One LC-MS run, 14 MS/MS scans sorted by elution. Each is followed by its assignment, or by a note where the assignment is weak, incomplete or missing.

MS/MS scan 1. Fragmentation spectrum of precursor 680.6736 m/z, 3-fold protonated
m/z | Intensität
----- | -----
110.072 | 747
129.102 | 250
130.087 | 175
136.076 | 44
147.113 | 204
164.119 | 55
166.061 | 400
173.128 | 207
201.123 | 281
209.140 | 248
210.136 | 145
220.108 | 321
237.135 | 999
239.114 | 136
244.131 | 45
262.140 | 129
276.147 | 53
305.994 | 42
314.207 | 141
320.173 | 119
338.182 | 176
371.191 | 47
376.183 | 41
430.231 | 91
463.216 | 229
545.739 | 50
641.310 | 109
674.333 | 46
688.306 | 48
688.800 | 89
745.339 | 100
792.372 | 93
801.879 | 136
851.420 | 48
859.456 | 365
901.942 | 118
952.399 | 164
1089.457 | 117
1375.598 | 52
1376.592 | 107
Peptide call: VHTVLISAQHC[Carbamidomethyl]ETVSNDK picked at isotope +2
Reliability: 0.75
Not ruled out: VHTVLISAQ[Deamidated]HC[Carbamidomethyl]ETVSNDK picked at isotope +1 (prob. 0.25)
The extra dalton could be deamidation or an isotope peak.
Organism: Clostridioides difficile
Peak labels (first sequence): 110.07: immonium H, 129.10: y1-H2O, 130.09: y1-NH3, 147.11: y1, 173.13: int. TV-CO, 201.12: int. TV, 209.14: a2, 237.14: b2, 239.11: int. HT, 244.13: y2-H2O, 262.14: y2, 314.21: int. TVL, 320.17: b3-H2O, 338.18: b3, 376.18: y3, 463.22: y4, 674.33: parent-NH3³⁺, 688.31: y12²⁺, 792.37: y7, 952.40: y8, 1089.46: y9, 1375.60: y12, 1376.59: y12 13C

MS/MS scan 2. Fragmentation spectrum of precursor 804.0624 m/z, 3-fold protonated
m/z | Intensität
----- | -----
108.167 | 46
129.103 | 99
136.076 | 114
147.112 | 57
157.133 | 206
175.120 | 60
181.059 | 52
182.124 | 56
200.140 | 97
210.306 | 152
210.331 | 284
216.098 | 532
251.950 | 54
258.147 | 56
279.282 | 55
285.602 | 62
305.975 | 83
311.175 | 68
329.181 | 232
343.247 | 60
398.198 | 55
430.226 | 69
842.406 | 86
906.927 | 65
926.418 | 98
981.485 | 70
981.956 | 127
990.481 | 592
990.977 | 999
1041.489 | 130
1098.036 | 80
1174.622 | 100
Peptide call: TNLTPAQ[Deamidated]YASELESSDRENRK
Reliability: 0.60
Not ruled out: TNLTPAQYASELESSDREN[Deamidated]RK (prob. 0.15); TNLTPAQYASELESSDRENRK picked at isotope +1 (prob. 0.15)
The extra dalton could be deamidation or an isotope peak.
Organism: Clostridioides difficile
Peak labels (first sequence): 129.10: y1-H2O, 136.08: immonium Y, 147.11: y1, 216.10: b2, 311.18: b3-H2O, 329.18: b3, 430.23: b4, 842.41: y14²⁺, 906.93: y15²⁺, 981.96: y17-H2O²⁺, 990.98: y17²⁺, 1041.49: y18²⁺, 1098.04: y19²⁺

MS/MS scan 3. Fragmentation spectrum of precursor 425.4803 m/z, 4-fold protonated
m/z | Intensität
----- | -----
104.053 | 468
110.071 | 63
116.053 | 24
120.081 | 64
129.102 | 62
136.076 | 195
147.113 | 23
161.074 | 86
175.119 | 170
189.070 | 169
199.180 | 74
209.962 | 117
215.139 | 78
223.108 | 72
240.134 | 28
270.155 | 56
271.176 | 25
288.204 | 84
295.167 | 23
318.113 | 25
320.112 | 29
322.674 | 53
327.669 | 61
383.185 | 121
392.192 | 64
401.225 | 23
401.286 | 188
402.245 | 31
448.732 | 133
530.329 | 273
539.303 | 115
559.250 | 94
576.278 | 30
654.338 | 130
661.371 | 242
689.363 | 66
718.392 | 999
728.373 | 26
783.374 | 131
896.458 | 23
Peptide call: KEFGNLLLEDHNIR picked at isotope +1
Reliability: 0.99
Not ruled out: none
Cleavages seen: 9 of 13; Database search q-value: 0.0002; Organism: Clostridioides difficile
Peak labels: 110.07: immonium H, 120.08: immonium F, 175.12: y1, 223.11: b4-NH3²⁺, 240.13: b2-H2O, 270.16: y4²⁺, 271.18: y2-NH3, 288.20: y2, 327.67: y5²⁺, 383.19: y6-H2O²⁺, 392.19: y6²⁺, 402.25: y3, 448.73: y7²⁺, 539.30: y4, 559.25: b5-NH3, 576.28: b5, 654.34: y5, 661.37: a6, 689.36: b6, 783.37: y6, 896.46: y7

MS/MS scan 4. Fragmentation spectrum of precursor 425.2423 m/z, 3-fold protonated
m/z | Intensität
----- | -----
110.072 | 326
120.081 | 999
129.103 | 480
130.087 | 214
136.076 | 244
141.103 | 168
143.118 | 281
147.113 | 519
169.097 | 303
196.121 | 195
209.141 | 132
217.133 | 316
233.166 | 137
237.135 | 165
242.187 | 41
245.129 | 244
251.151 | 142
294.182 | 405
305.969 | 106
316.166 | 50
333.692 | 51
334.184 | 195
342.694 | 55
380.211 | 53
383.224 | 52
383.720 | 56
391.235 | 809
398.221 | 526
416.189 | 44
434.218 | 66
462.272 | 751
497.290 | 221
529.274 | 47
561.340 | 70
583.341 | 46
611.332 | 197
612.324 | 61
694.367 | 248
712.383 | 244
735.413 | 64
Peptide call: FIHVNTVAPFK picked at isotope +1
Reliability: 0.99
Not ruled out: none
Cleavages seen: 8 of 10; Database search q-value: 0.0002; Organism: Clostridioides difficile
Peak labels: 110.07: immonium H, 120.08: immonium F, 129.10: y1-H2O, 130.09: y1-NH3, 141.10: int. AP-CO, 147.11: y1, 169.10: int. AP, 196.12: y3²⁺, 209.14: int. HV-CO, 217.13: int. PF-CO, 233.17: a2, 237.14: int. HV, 245.13: int. PF, 251.15: int. IH, 294.18: y2, 316.17: int. APF, 380.21: b3-H2O, 391.24: y3, 398.22: b3, 462.27: y4, 497.29: b4, 561.34: y5, 583.34: a5, 611.33: b5, 694.37: b6-H2O, 712.38: b6

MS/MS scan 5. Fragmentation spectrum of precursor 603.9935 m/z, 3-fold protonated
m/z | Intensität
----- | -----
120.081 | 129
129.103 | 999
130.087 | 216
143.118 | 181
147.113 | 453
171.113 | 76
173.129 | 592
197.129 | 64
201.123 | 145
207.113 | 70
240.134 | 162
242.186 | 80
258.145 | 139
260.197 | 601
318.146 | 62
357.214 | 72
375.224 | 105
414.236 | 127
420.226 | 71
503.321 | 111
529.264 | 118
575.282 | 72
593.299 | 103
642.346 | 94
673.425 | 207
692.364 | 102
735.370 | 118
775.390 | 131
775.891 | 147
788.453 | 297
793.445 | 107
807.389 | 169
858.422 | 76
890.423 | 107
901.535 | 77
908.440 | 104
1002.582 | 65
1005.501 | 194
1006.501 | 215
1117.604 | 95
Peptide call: KESFTVDTLDGIKDIK picked at isotope +1
Reliability: 0.99
Not ruled out: none
Cleavages seen: 11 of 15; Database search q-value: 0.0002; Organism: Clostridioides difficile
Peak labels: 120.08: immonium F, 129.10: y1-H2O, 130.09: y1-NH3, 143.12: int. GI-CO, 147.11: y1, 171.11: int. GI, 173.13: int. TV-CO, 201.12: int. TV, 240.13: b2-H2O, 242.19: y2-H2O, 258.15: b2, 260.20: y2, 357.21: y3-H2O, 375.22: y3, 414.24: int. DGIK, 503.32: y4, 575.28: b5-H2O, 593.30: b5, 673.43: y6, 692.36: b6, 775.39: b14²⁺, 775.89: b14²⁺ 13C, 788.45: y7, 807.39: b7, 890.42: b8-H2O, 901.54: y8, 908.44: b8, 1002.58: y9, 1117.60: y10

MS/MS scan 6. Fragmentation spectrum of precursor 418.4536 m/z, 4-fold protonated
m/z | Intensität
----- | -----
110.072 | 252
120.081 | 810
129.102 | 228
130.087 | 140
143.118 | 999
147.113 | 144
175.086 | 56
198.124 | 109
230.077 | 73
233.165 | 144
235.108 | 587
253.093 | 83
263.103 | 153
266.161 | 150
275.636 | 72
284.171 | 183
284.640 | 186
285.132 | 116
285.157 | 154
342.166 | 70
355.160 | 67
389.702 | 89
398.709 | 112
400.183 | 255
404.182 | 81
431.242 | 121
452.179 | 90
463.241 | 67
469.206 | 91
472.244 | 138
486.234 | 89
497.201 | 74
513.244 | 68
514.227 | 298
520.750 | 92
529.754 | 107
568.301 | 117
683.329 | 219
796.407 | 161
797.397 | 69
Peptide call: [Carbamidomethyl]-INDNVDFLDHFHK
Reliability: 0.70
Not ruled out: none
Peak labels: 110.07: immonium H, 120.08: immonium F, 129.10: y1-H2O, 130.09: y1-NH3, 143.12: a1, 147.11: y1, 230.08: int. ND, 235.11: int. DF-CO, 253.09: int. DH, 263.10: int. DF, 266.16: y2-H2O, 284.17: y2, 285.16: b2, 342.17: y5²⁺, 389.70: y6-H2O²⁺, 398.71: y6²⁺, 400.18: b3, 431.24: y3, 463.24: y7-H2O²⁺, 472.24: y7²⁺, 486.23: a4, 497.20: b4-NH3, 513.24: int. FLDH, 514.23: b4, 520.75: y8-H2O²⁺, 529.75: y8²⁺, 568.30: y4, 683.33: y5, 796.41: y6

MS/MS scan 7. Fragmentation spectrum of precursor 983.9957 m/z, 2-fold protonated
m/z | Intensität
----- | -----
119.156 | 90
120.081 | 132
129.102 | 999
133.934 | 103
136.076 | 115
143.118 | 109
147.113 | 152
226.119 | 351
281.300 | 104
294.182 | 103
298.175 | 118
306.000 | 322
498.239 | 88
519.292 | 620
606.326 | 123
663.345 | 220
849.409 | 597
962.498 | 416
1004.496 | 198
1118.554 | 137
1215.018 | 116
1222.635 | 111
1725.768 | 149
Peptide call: LKDEEEFLIGEGSPQFK picked at isotope +1
Reliability: 0.99
Not ruled out: none
Cleavages seen: 8 of 16; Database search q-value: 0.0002; Organism: Clostridioides difficile
Peak labels: 120.08: immonium F, 129.10: y1-H2O, 147.11: y1, 226.12: int. PQ, 294.18: y2, 519.29: y4, 606.33: y5, 663.35: y6, 849.41: y8, 962.50: y9, 1004.50: b8, 1222.64: y11

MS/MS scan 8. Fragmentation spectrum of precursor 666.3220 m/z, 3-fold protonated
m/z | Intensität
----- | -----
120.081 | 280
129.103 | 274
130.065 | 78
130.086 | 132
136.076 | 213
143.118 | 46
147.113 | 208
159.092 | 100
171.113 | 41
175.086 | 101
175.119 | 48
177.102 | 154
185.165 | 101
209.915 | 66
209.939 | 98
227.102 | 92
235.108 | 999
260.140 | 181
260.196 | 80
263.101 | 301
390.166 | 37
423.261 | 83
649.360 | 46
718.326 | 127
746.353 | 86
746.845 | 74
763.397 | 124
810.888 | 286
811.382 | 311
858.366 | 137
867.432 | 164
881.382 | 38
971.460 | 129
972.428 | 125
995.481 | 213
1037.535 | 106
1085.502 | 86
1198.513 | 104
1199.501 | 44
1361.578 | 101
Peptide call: DFIGEDRVWDNPEYIK picked at isotope +1
Reliability: 0.90
Not ruled out: none
Cleavages seen: 7 of 15; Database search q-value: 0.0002; Organism: Clostridioides difficile
Peak labels: 120.08: immonium F, 129.10: y1-H2O, 130.09: y1-NH3, 136.08: immonium Y, 143.12: int. IG-CO, 147.11: y1, 159.09: immonium W, 171.11: int. IG, 227.10: int. PE, 235.11: a2, 260.20: y2, 263.10: b2, 390.17: int. PEY, 423.26: y3, 649.36: y5, 763.40: y6, 810.89: y13²⁺, 867.43: y14²⁺

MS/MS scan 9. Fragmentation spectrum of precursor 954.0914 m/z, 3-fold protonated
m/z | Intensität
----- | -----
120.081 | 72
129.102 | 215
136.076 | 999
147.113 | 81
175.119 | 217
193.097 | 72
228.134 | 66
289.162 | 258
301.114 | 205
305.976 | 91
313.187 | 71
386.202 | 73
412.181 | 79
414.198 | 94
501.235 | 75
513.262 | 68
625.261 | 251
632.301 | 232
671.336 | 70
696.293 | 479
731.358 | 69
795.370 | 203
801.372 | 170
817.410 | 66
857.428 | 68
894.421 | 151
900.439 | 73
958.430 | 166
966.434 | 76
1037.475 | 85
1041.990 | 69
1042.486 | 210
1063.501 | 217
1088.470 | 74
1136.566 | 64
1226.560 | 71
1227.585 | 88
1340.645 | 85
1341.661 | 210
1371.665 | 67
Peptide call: GENIVMNVGC[Carbamidomethyl]SAVGYGYEYVASTM[Oxidation]DR picked at isotope +2
Reliability: 0.90
Not ruled out: none
Cleavages seen: 8 of 25; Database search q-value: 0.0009; Organism: Clostridioides difficile
Peak labels: 136.08: immonium Y, 175.12: y1, 228.13: int. NI, 301.11: b3, 386.20: a4, 414.20: b4, 513.26: b5, 625.26: y5, 632.30: y6-CH4SO, 696.29: y6, 795.37: y7, 958.43: y8

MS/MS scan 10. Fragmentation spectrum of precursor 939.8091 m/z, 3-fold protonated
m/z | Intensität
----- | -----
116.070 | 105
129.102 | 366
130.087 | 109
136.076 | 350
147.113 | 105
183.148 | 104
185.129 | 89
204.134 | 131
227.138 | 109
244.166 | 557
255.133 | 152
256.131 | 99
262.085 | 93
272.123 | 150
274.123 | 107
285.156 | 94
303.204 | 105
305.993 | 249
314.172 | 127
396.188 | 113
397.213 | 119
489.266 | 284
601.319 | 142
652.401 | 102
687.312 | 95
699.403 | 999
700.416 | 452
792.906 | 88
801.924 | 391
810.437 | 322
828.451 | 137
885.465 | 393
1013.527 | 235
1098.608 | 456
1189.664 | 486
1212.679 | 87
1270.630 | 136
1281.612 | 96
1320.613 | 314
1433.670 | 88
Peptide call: TTTEAVEPITNILYEQGAGGAVIEDPK picked at isotope +1
Reliability: 0.65
Not ruled out: TTTEAVEPITN[Deamidated]ILYEQGAGGAVIEDPK (prob. 0.25)
The extra dalton could be deamidation or an isotope peak.
Organism: Clostridioides difficile
Peak labels (first sequence): 129.10: y1-H2O, 130.09: y1-NH3, 136.08: immonium Y, 147.11: y1, 227.14: y2-NH3, 244.17: y2, 285.16: int. GGAV, 601.32: y5, 652.40: int. PITNIL, 810.44: y8-H2O, 828.45: y8, 885.47: y9, 1013.53: y11, 1433.67: y14

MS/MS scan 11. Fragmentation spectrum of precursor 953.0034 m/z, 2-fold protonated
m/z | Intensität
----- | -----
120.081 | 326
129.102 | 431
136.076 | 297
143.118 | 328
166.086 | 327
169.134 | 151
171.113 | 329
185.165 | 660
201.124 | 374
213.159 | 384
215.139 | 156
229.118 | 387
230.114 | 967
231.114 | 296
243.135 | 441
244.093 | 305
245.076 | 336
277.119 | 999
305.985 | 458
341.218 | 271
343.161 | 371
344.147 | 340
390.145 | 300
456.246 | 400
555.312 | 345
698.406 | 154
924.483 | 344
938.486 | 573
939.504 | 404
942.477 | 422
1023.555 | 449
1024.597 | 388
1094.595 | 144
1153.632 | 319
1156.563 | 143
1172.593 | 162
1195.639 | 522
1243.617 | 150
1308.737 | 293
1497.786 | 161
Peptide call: LVQDVIDKIEVEDIEF picked at isotope +1
Reliability: 0.90
Not ruled out: none
Cleavages seen: 7 of 15; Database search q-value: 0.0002; Organism: Clostridioides difficile
Peak labels: 120.08: immonium F, 166.09: y1, 185.17: a2, 213.16: b2, 277.12: y2-H2O, 341.22: b3, 343.16: int. VQD, 344.15: int. VED, 456.25: b4, 555.31: b5, 1024.60: b9, 1153.63: b10

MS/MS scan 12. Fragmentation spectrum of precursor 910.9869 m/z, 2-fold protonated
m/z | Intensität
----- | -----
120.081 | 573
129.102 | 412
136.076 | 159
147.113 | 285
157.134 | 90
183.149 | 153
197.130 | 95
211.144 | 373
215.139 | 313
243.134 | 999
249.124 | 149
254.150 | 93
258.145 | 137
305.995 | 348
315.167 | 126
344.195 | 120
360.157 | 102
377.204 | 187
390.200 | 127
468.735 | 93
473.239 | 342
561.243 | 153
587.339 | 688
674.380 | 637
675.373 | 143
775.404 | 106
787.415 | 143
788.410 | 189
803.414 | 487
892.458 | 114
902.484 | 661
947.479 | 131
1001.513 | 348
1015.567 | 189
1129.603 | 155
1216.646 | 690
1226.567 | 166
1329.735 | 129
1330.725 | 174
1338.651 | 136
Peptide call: LEFTLSNLVESPLTEK picked at isotope +1
Reliability: 0.99
Not ruled out: none
Cleavages seen: 12 of 15; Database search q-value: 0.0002; Organism: Clostridioides difficile
Peak labels: 120.08: immonium F, 129.10: y1-H2O, 147.11: y1, 183.15: int. PL-CO, 211.14: int. PL, 215.14: a2, 243.13: b2, 249.12: int. FT, 258.15: y2-H2O, 315.17: int. LSN, 377.20: y3, 390.20: b3, 473.24: b4-H2O, 587.34: y5, 674.38: y6, 803.41: y7, 902.48: y8, 1015.57: y9, 1129.60: y10, 1216.65: y11, 1329.74: y12

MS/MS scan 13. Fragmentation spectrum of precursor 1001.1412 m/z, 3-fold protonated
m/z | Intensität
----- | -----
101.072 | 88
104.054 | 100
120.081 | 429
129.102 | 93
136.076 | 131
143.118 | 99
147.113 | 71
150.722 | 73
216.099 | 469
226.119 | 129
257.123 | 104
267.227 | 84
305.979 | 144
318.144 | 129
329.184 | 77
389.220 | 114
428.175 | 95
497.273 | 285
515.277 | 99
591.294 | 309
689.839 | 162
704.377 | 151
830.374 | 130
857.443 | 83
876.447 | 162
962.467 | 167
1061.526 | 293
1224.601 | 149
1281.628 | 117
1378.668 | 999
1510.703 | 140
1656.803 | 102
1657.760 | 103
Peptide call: TNISVPSQDASMLFMPGYVEELGC[Carbamidomethyl]GGIK picked at isotope +1
Reliability: 0.85
Not ruled out: none
Cleavages seen: 12 of 27; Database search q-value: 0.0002; Organism: Clostridioides difficile
Peak labels: 101.07: immonium Q, 104.05: immonium M, 120.08: immonium F, 129.10: y1-H2O, 136.08: immonium Y, 147.11: y1, 216.10: b2, 318.14: int. PGY, 329.18: b3, 497.27: b5-H2O, 515.28: b5, 591.29: y6, 689.84: y13²⁺, 704.38: y7, 962.47: y9, 1061.53: y10, 1224.60: y11, 1281.63: y12, 1378.67: y13, 1656.80: y15

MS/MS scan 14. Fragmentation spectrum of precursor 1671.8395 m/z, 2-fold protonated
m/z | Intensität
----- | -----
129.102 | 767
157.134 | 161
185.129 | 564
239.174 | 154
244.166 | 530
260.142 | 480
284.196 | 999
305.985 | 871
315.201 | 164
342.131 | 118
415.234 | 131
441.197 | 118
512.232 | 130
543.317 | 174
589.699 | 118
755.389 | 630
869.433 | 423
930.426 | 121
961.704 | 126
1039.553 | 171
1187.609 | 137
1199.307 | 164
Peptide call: ALVMKPIDTQLDTELDNWAFAVNPDEVAPK picked at isotope +2
Reliability: 0.55
Not ruled out: ALVMKPIDTQLDTELDN[Deamidated]WAFAVNPDEVAPK picked at isotope +1 (prob. 0.30); ALVMKPIDTQ[Deamidated]LDTELDNWAFAVNPDEVAPK picked at isotope +1 (prob. 0.05)
The extra dalton could be deamidation or an isotope peak.
Organism: Clostridioides difficile
Peak labels (first sequence): 129.10: y1-H2O, 157.13: a2, 185.13: b2, 244.17: y2, 260.14: int. MK, 284.20: b3, 315.20: y3, 342.13: int. PDE, 415.23: b4, 441.20: int. PDEV, 512.23: int. PDEVA, 543.32: y5, 755.39: y7, 869.43: y8, 1039.55: y10

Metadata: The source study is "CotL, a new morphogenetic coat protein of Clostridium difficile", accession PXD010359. Sample organism: Clostridioides difficile 630. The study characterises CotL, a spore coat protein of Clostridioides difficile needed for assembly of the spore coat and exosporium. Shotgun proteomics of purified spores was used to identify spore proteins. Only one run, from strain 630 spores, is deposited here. Spore protein pellets in 8 M urea/100 mM NH4HCO3, sonicated, reduced (TCEP), alkylated (iodoacetamide), digested with Lys-C then trypsin, C18 desalted; nLC-1000 coupled to Q Exactive HF, DDA. Conditions of this sample: strain: 630; material: spores; extract: total spore proteins, urea 8 M. The proteins were cleaved with trypsin. Acquisition: HCD on Q Exactive HF.